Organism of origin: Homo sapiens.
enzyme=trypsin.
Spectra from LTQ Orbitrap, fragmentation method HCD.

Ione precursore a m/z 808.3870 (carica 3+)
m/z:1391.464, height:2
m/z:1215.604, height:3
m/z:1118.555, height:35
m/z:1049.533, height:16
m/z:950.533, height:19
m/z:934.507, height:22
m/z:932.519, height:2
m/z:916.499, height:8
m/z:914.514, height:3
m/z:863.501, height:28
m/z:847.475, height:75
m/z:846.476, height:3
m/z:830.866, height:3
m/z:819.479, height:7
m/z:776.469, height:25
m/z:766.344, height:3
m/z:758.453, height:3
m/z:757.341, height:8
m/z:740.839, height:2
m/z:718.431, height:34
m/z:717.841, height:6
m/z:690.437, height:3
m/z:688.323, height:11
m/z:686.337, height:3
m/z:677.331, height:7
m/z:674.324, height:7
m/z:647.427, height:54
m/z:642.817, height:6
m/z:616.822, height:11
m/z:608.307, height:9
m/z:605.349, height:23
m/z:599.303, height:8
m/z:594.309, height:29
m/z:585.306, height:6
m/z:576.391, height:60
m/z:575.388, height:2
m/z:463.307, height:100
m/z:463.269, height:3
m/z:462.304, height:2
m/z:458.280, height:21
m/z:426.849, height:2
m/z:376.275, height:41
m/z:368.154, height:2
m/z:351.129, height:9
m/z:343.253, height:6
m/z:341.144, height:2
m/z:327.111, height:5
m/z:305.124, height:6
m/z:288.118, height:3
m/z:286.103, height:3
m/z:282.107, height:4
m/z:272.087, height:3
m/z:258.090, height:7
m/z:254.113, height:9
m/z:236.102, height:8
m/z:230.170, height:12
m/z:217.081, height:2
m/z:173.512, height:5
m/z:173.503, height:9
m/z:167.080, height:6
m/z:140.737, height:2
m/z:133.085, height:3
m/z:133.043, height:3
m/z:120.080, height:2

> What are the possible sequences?
[TMT6plex]-LDFIESDS[Phospho]PC[Carbamidomethyl]SSEALSK[TMT6plex]
Reliability: high

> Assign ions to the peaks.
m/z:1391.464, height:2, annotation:unassigned
m/z:1215.604, height:3, annotation:b9-H3PO4
m/z:1118.555, height:35, annotation:b8-H3PO4
m/z:1049.533, height:16, annotation:b7
m/z:950.533, height:19, annotation:y7
m/z:934.507, height:22, annotation:b6
m/z:932.519, height:2, annotation:y7-H2O
m/z:916.499, height:8, annotation:b6-H2O
m/z:914.514, height:3, annotation:unassigned
m/z:863.501, height:28, annotation:y6
m/z:847.475, height:75, annotation:b5
m/z:846.476, height:3, annotation:y6-NH3
m/z:830.866, height:3, annotation:unassigned
m/z:819.479, height:7, annotation:a5
m/z:776.469, height:25, annotation:y5
m/z:766.344, height:3, annotation:unassigned
m/z:758.453, height:3, annotation:y5-H2O
m/z:757.341, height:8, annotation:unassigned
m/z:740.839, height:2, annotation:unassigned
m/z:718.431, height:34, annotation:b4
m/z:717.841, height:6, annotation:unassigned
m/z:690.437, height:3, annotation:a4
m/z:688.323, height:11, annotation:unassigned
m/z:686.337, height:3, annotation:unassigned
m/z:677.331, height:7, annotation:unassigned
m/z:674.324, height:7, annotation:unassigned
m/z:647.427, height:54, annotation:y4
m/z:642.817, height:6, annotation:unassigned
m/z:616.822, height:11, annotation:unassigned
m/z:608.307, height:9, annotation:unassigned
m/z:605.349, height:23, annotation:b3
m/z:599.303, height:8, annotation:unassigned
m/z:594.309, height:29, annotation:unassigned
m/z:585.306, height:6, annotation:unassigned
m/z:576.391, height:60, annotation:y3
m/z:575.388, height:2, annotation:unassigned
m/z:463.307, height:100, annotation:y2
m/z:463.269, height:3, annotation:unassigned
m/z:462.304, height:2, annotation:unassigned
m/z:458.280, height:21, annotation:b2
m/z:426.849, height:2, annotation:unassigned
m/z:376.275, height:41, annotation:y1
m/z:368.154, height:2, annotation:unassigned
m/z:351.129, height:9, annotation:unassigned
m/z:343.253, height:6, annotation:b1
m/z:341.144, height:2, annotation:unassigned
m/z:327.111, height:5, annotation:unassigned
m/z:305.124, height:6, annotation:unassigned
m/z:288.118, height:3, annotation:SEA internal
m/z:286.103, height:3, annotation:unassigned
m/z:282.107, height:4, annotation:unassigned
m/z:272.087, height:3, annotation:unassigned
m/z:258.090, height:7, annotation:PC[Carbamidomethyl] internal
m/z:254.113, height:9, annotation:unassigned
m/z:236.102, height:8, annotation:unassigned
m/z:230.170, height:12, annotation:tag ion
m/z:217.081, height:2, annotation:ES internal
m/z:173.512, height:5, annotation:unassigned
m/z:173.503, height:9, annotation:unassigned
m/z:167.080, height:6, annotation:unassigned
m/z:140.737, height:2, annotation:unassigned
m/z:133.085, height:3, annotation:unassigned
m/z:133.043, height:3, annotation:imm(C(cam))
m/z:120.080, height:2, annotation:imm(F)